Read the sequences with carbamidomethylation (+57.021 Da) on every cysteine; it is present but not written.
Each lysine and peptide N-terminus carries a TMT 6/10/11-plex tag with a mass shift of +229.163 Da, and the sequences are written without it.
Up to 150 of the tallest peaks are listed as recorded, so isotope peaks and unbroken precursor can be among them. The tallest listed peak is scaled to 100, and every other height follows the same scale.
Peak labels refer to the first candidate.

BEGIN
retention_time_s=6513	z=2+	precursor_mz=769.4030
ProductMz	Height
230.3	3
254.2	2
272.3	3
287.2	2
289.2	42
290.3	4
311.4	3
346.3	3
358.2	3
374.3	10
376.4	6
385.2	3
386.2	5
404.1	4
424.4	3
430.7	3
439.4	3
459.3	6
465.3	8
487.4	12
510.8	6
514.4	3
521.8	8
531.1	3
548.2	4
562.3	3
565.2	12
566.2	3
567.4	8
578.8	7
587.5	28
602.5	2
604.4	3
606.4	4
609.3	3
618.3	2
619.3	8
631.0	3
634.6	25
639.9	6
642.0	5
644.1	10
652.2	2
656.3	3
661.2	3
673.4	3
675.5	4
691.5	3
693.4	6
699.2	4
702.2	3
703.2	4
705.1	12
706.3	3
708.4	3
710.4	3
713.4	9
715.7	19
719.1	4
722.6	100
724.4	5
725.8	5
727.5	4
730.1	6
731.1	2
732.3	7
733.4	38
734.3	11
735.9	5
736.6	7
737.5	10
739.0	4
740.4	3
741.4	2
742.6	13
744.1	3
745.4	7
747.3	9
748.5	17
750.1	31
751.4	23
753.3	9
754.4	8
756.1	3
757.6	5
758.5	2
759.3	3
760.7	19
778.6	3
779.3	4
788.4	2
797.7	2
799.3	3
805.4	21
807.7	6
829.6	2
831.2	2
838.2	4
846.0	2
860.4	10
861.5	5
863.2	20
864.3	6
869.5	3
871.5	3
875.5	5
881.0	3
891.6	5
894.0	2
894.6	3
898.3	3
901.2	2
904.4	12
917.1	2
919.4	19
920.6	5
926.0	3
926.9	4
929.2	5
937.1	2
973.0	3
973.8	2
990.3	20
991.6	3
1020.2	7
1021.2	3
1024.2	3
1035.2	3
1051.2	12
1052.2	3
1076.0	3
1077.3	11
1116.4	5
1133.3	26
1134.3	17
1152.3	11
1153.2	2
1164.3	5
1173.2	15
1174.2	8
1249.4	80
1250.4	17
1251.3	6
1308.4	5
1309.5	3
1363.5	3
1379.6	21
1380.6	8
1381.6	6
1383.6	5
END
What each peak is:
289.2  y3
404.1  y4
548.2  y6
805.4  y8
904.4  y9
1051.2  y10
287.2  b1
374.3  b2
487.4  b3
733.4  b5
919.4  b6
990.3  b7
1077.3  b8
1249.4  b10
1363.5  b12
734.3  b5 M+1
1052.2  y10 M+1
1250.4  b10 M+1
Top hit: GSIFVWASGN(deam)GGR
Conf.: 99%
Other contenders: none
Elemental formula: C66[13C]4H105N18[15N]O20; Calculated mass: 1536.7888 Da; Precursor error: +1.7 ppm; Bonds covered: 11 of 12; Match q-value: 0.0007; Measured neutral mass: 1536.791 Da; Order not fixed by the main ion series: none

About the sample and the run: Material from Homo sapiens was analysed. Experimental condition: run type: fraction series; material: hiPSC-derived pancreatic endocrine cells and adult pancreatic islets (mixed in TMT pool); extract: basic pH reversed-phase peptide fraction. The digest was prepared with trypsin. The mass spectrometer used was Orbitrap Fusion, with CID as the fragmentation method. Low-resolution MS/MS; allow 0.5 m/z on fragment masses.